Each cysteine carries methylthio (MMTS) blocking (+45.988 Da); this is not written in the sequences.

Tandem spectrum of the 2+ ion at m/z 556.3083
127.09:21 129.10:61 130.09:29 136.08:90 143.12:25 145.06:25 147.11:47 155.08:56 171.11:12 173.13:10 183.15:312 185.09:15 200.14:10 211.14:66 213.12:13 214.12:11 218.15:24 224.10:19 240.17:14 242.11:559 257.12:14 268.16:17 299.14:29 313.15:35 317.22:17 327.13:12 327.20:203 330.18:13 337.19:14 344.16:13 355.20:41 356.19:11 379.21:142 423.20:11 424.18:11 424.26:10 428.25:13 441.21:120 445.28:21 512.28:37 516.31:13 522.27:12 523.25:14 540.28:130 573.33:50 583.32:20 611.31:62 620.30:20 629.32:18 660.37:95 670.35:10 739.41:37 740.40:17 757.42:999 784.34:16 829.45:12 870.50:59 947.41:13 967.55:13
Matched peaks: y1 +K = 147.11, y2 +A = 218.15, y3 +V = 317.22, y4 +Q = 445.28, y5 +A = 516.31, y6 +G = 573.33, y7 +S = 660.37, y8 +P = 757.42, y8++ = 379.21, y9 +L = 870.50, y10 +P = 967.55, b2 +SG = 145.06, b3 +P = 242.11, b4 +L = 355.20, y1-H2O = 129.10, y1-NH3 = 130.09, y2-H2O = 200.14, y4-NH3 = 428.25, y8-H2O = 739.41, y8-NH3 = 740.40, b3-H2O = 224.10, b4-H2O = 337.19, a3 = 214.12, a4 = 327.20, internal GP-CO = 127.09, internal VA-CO = 143.12, internal GP = 155.08, internal VA = 171.11, internal PL-CO = 183.15, internal PS = 185.09, internal PL = 211.14, internal GAQ = 257.12, internal GPL = 268.16, internal PSGA = 313.15, internal SGAQ = 344.16, internal GAQV = 356.19, internal PSGAQ = 441.21, internal PSGAQV = 540.28
Peptide call: SGPLPSGAQVAK (confidence 0.99)
Mods: none; Molecular formula: C48H82N14O16; Precursor error: -1.1 ppm; Cleavages seen: 10 of 11; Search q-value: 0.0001; Organism: Marchantia polymorpha; Precursor neutral mass: 1110.602 Da; Order taken from the database: S1-G2

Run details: Sample from Marchantia polymorpha. Peptides were produced with trypsin as the protease. Acquisition: HCD on Orbitrap Exploris 480.